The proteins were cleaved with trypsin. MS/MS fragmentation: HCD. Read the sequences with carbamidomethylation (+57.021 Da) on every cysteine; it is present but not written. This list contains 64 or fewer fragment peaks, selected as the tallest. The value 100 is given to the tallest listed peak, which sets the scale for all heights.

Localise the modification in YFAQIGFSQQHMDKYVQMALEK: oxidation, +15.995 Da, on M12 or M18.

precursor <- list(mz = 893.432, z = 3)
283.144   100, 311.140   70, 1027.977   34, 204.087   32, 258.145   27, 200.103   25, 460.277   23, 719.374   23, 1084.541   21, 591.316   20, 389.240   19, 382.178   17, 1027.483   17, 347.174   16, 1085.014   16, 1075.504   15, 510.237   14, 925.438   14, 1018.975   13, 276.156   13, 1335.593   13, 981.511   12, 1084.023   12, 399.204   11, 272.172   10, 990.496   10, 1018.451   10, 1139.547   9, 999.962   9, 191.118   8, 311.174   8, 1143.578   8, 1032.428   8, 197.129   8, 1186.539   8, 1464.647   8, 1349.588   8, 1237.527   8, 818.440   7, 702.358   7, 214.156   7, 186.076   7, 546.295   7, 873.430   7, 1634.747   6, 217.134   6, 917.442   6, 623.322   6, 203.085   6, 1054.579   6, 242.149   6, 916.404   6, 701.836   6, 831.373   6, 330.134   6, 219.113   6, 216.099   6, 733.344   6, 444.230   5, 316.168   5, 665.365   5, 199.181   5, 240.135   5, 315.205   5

The site turns out to be M12: YFAQIGFSQQHM(ox)DKYVQMALEK. The ions y5 at 591.316, y6 at 719.374 and y8 at 981.511 fit M12 and not M18.

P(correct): 0.99
Peaks accounted for:
| m/z | ion |
|---|---|
| 191.118 | internal-FA-28 |
| 200.103 | internal-AQ |
| 203.085 | internal-MA |
| 214.156 | internal-QI-28 |
| 216.099 | internal-SQ |
| 219.113 | internal-FA |
| 242.149 | internal-QI |
| 258.145 | y2-18 |
| 276.156 | y2 |
| 283.144 | a2 |
| 311.140 | b2 |
| 316.168 | internal-MAL |
| 347.174 | internal-FAQ |
| 382.178 | b3 |
| 389.240 | y3 |
| 444.230 | internal-QMAL |
| 460.277 | y4 |
| 510.237 | b4 |
| 546.295 | y9-18(2+) |
| 591.316 | y5 |
| 623.322 | b5 |
| 702.358 | y6-17 |
| 719.374 | y6 |
| 818.440 | y7 |
| 917.442 | y15-18(2+) |
| 981.511 | y8 |